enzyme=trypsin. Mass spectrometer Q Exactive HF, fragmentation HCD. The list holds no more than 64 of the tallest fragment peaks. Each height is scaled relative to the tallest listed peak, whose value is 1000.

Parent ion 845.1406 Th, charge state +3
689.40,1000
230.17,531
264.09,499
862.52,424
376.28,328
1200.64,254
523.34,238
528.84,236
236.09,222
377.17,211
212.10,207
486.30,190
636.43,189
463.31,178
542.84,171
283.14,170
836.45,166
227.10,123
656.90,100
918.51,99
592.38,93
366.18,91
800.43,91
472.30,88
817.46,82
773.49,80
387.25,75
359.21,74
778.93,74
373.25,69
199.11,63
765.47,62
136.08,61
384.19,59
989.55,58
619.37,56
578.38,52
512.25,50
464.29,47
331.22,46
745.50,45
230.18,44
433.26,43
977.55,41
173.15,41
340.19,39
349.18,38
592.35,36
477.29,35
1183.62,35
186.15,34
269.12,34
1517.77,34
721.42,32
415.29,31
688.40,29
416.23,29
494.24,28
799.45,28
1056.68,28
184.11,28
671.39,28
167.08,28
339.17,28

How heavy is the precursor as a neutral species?
The neutral mass is 2532.400 Da, from (m/z − 1.00728) × 3.

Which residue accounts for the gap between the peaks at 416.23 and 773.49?
Observed 357.26, residue mass 357.26, matched to lysine (K) with a TMT 6/10/11-plex tag.

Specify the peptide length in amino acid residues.
Number of residues: 16.

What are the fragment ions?
y1 (376.28) | y2 (523.34) | y3 (636.43) | y4 (765.47) | y5 (862.52) | y6 (977.55) | b1 (359.21) | b2 (416.23) | b3 (773.49) | b3++ (387.25) | b5++ (486.30) | b6++ (542.84) | b7++ (592.38) | b8++ (656.90) | b9++ (721.42) | b10++ (778.93) | b11++ (836.45) | b5-H2O++ (477.29) | a1 (331.22) | a3 (745.50) | int PEL (340.19) | intact tag (230.17)

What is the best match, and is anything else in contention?
1. (tmt)-EGK(tmt)PTIVEEDDPELFK(tmt) | 0.99

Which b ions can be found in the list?
b1, b2, b3, b5, b6, b7, b8, b9, b10 and b11.

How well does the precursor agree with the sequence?
Error +2.7 ppm vs. calculated m/z 845.1383.

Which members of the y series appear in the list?
y1, y2, y3, y4, y5 and y6.

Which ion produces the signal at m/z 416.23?
The ion observed at m/z 416.23 is b2. It represents the first 2 residues (EG), charge 1+.